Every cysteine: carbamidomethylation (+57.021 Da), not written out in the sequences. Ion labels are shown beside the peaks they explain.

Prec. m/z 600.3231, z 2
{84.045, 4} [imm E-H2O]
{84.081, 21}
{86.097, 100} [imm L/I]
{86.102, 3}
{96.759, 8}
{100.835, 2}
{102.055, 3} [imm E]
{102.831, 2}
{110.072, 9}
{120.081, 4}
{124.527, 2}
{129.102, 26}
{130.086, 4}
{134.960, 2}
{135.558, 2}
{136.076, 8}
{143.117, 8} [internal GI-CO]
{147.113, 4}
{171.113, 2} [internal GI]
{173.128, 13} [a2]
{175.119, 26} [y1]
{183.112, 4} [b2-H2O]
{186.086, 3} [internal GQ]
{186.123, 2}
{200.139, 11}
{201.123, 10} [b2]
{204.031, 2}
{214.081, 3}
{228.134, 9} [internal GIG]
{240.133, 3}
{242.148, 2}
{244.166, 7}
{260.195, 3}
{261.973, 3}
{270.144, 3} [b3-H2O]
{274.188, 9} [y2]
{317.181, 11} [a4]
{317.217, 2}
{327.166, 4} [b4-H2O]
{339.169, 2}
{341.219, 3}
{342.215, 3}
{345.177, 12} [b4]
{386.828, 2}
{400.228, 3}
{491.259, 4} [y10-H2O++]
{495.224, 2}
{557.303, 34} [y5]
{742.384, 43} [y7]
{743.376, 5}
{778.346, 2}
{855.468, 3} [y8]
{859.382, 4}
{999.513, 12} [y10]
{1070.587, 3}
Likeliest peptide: ISSGIGQPGEVR
Conf.: very high
Other contenders: none
Calculated monoisotopic mass: 1198.6306 Da | Explained intensity: 66% | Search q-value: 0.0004 | Source protein: Transporter (TRIADDRAFT_50950, B3S9D8) | Protein positions: 201-212 | Order not fixed by the main ion series: I1-S2, S3-G4, G6-Q7, P8-E10

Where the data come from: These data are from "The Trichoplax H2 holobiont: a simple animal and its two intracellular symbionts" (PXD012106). Organism: Trichoplax sp. H2. Sample conditions: material: whole animals. The proteins had been digested by trypsin. Recorded with HCD fragmentation (instrument: Q Exactive).